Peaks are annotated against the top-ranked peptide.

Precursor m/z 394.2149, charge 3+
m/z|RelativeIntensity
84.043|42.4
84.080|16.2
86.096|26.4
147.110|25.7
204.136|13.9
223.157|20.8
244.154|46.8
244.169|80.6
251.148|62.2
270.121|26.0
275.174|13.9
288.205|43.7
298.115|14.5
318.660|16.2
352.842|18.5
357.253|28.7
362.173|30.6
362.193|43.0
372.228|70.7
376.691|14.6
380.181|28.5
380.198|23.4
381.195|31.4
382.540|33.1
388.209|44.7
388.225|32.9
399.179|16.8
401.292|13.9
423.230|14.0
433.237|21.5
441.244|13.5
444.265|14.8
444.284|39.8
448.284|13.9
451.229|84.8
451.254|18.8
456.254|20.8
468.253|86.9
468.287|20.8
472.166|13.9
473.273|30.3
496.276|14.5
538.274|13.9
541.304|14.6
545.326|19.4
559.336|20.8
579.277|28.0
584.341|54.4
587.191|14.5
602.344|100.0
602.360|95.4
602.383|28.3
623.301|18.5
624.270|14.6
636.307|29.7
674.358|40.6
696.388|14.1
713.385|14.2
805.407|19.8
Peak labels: 84.080 imm(K-17), 86.096 imm(L/I), 147.110 y(1), 223.157 a(2), 244.169 y(2), 251.148 b(2), 318.660 b(6)^2+, 357.253 y(3), 380.198 b(3), 388.209 parent-18^3+, 444.284 y(4), 451.229 b(4), 545.326 y(5), 579.277 b(5), 584.341 y(6)-18, 602.344 y(6), 636.307 b(6), 713.385 y(7)-17
Candidate sequences:
#1 HLEAQGTSLPK (confidence 99%)
Mods: none
Mass error: -1.6 ppm
Explained intensity: 39%
Bond coverage: 9 of 10
Source protein: Nucleolus and neural progenitor protein (NEPRO, Q6NW34)
Residues: 405-415
Taxon: Homo sapiens
Measured neutral mass: 1179.623 Da

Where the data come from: Species of origin: Homo sapiens. The sample was digested using trypsin. Measurements were performed with TripleTOF 5600 as the instrument.